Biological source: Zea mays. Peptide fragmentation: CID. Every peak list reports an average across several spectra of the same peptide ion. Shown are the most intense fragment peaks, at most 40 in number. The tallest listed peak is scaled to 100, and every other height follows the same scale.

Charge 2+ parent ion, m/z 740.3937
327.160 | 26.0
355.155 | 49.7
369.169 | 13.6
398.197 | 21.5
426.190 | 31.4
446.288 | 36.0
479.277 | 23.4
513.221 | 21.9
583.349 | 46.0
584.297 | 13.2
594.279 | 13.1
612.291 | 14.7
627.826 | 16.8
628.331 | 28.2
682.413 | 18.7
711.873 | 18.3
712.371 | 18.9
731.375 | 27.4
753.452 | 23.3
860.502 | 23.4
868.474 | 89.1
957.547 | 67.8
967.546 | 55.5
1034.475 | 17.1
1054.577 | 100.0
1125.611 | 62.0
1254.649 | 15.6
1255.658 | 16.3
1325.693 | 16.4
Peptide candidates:
- GPAEASVDAVHSVLK	very high, 99%
PTMs: none
Chemical formula: C64H106N18O22
Monoisotopic mass: 1478.7729 Da
Marked peaks: a4 = 327.160; b4 = 355.155; internal-PAEA = 369.169; a5 = 398.197; b5 = 426.190; y4 = 446.288; b6 = 513.221; y5 = 583.349; a7 = 584.297; b7-H2O = 594.279; b7 = 612.291; y12^2+ = 627.826; y6 = 682.413; y14^2+ = 711.873; y14^2+ 13C = 712.371; prec-H2O^2+ = 731.375; y7 = 753.452; y8 = 868.474; y9 = 967.546; b11 = 1034.475; y10 = 1054.577; y11 = 1125.611; y12 = 1254.649; y12 13C = 1255.658; y13 = 1325.693